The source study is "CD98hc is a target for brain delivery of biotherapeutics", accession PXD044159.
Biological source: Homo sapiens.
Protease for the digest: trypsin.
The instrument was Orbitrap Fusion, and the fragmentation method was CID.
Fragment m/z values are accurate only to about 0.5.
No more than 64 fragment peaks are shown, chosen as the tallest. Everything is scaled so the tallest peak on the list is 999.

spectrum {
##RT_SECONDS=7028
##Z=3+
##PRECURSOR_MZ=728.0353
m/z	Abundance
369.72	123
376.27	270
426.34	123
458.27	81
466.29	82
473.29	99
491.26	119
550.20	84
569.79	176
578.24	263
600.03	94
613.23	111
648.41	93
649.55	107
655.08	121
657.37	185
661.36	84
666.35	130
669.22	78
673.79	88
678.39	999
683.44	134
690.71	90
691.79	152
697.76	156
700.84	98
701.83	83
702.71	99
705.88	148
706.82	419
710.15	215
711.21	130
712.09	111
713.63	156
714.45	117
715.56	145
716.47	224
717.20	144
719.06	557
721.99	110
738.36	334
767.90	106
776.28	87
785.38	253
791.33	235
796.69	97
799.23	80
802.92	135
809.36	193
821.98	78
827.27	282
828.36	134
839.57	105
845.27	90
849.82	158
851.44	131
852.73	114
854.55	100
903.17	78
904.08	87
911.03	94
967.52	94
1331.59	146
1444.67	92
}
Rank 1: SLPSVETLGC[+57.0215]TSVIC[+57.0215]SDK[+229.1629] (99%)
PTMs: carbamidomethylation on C10, carbamidomethylation on C15 and a TMT 6/10/11-plex tag on K18; Precursor error: -0.9 ppm; Explained intensity: 44%; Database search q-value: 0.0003; Stretches of unproven order: S1-V5, T7-L8, G9-C10, T11-V13
What each peak is: 369.72 y4++, 376.27 y1+, 426.34 y5++, 466.29 b5-H2O+, 473.29 y2-H2O+, 491.26 y2+, 569.79 y8++, 578.24 y3+, 613.23 b6+, 657.37 b13-H2O++, 666.35 b13++, 669.22 y10-H2O++, 678.39 y10++, 721.99 prec-H2O+++, 738.36 y4+, 785.38 y12++, 802.92 b15++, 809.36 b8-H2O+, 849.82 y13++, 851.44 y5+, 904.08 b17++, 1331.59 b13+, 1444.67 b14+